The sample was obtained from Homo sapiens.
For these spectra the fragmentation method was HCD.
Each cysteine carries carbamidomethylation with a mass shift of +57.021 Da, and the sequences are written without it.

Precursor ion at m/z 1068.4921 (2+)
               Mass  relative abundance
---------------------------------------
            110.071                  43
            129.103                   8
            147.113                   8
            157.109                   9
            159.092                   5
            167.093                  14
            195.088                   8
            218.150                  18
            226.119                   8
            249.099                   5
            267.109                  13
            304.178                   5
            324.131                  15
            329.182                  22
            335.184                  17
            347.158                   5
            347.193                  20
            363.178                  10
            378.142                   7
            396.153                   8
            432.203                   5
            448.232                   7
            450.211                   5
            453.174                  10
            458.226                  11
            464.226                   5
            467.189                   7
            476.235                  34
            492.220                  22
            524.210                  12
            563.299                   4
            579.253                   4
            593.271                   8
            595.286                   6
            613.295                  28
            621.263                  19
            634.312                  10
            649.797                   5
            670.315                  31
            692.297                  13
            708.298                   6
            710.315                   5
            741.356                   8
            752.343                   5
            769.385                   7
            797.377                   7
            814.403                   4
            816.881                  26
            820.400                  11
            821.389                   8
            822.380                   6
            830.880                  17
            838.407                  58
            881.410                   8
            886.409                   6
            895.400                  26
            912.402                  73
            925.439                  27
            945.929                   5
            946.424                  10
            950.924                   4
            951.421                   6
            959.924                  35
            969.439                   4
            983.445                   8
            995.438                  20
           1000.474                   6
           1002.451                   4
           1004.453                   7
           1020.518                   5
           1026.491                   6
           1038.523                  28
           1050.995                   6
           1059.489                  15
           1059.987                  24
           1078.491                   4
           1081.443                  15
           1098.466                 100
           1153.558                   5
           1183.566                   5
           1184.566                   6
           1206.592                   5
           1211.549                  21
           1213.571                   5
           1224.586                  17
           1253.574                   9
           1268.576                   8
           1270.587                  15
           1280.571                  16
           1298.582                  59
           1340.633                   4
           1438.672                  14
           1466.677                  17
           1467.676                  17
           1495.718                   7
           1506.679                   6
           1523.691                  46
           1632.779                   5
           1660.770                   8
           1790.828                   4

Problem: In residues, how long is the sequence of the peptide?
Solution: 19 residues long.

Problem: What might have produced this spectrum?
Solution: RFSGWYDADLSPAGHEEAK [99%]

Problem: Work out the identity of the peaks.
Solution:
110.07 → Imm-H
129.10 → y1-H2O
147.11 → y1
159.09 → Imm-W
167.09 → int(GH-CO)
195.09 → int(GH)
218.15 → y2
226.12 → int(PAG)
249.10 → int(HE-H2O)
267.11 → int(HE)
304.18 → b2
324.13 → int(GHE)
329.18 → y3-H2O
347.19 → y3
363.18 → int(PAGH)
378.14 → int(HEE-H2O)
396.15 → int(HEE)
448.23 → b4
453.17 → int(GHEE)
458.23 → y4-H2O
467.19 → int(HEEA)
476.24 → y4
492.22 → int(PAGHE)
595.29 → y5-H2O
613.30 → y5
621.26 → int(PAGHEE)
634.31 → b5
649.80 → b11²⁺
670.32 → y6
741.36 → y7
769.39 → a6
797.38 → b6
820.40 → y8-H2O
821.39 → y8-NH3
830.88 → b15²⁺
838.41 → y8
895.40 → b16²⁺
912.40 → b7
925.44 → y9
950.92 → b17-H2O²⁺
951.42 → b17-H2O²⁺ M+1
959.92 → b17²⁺
983.45 → b8
995.44 → b18²⁺
1020.52 → y10-H2O
1038.52 → y10
1059.49 → parent-H2O²⁺
1059.99 → parent-NH3²⁺
1081.44 → b9-NH3
1098.47 → b9
1153.56 → y11
1211.55 → b10
1224.59 → y12
1270.59 → a11
1280.57 → b11-H2O
1298.58 → b11
1438.67 → a13
1466.68 → b13
1467.68 → b13 M+1
1506.68 → b14-NH3
1523.69 → b14
1660.77 → b15

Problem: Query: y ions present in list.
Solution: y1, y2, y3, y4, y5, y6, y7, y8, y9, y10, y11 and y12.